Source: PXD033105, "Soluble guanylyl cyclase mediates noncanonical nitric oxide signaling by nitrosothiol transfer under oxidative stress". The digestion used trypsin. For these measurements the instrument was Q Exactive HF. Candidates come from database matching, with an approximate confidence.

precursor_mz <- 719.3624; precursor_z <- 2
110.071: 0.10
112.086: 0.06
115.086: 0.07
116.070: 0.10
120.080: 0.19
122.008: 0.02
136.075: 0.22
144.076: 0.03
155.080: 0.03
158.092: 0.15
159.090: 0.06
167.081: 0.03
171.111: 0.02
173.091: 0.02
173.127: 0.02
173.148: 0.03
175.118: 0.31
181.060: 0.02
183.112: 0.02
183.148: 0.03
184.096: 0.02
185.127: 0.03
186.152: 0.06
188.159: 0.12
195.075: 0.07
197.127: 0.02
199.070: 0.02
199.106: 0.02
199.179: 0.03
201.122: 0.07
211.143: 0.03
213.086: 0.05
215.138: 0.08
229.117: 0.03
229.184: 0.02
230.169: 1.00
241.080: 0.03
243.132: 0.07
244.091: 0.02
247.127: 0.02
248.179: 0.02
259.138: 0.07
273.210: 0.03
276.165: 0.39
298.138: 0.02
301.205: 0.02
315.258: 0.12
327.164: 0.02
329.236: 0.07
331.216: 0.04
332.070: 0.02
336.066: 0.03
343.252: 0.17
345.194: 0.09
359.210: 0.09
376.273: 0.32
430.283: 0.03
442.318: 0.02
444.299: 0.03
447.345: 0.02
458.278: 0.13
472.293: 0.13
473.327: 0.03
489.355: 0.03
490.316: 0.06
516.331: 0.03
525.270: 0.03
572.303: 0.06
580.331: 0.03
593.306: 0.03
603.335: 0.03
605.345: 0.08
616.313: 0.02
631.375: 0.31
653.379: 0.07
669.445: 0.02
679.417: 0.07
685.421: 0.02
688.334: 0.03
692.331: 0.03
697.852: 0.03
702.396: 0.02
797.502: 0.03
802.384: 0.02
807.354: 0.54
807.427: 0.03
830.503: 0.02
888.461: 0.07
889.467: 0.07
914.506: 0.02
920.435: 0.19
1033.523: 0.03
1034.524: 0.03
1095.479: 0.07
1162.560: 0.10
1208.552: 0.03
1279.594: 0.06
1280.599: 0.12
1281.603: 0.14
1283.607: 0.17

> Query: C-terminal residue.
Arginine (R).

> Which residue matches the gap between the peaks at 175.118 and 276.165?
They sit 101.047 apart, and that matches threonine (T) (residue mass 101.048).

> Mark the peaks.
y1 175.12; y2 276.17; y5 631.38; y9 1095.48; b1 343.25; b2 472.29; b4 692.33; b5 807.35; b6 920.44; b7 1033.52; b8 1162.56; y1-NH3 158.09; y2-NH3 259.14; a1 315.26; a2 444.30; int(C[Methylthio]AD) 336.07; R-NH3 immonium 112.09; intact tag 230.17; b7 M+1 1034.52

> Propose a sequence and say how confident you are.
* [TMT6plex]-LEC[Methylthio]ADLLETR (99%)

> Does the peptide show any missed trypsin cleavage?
No.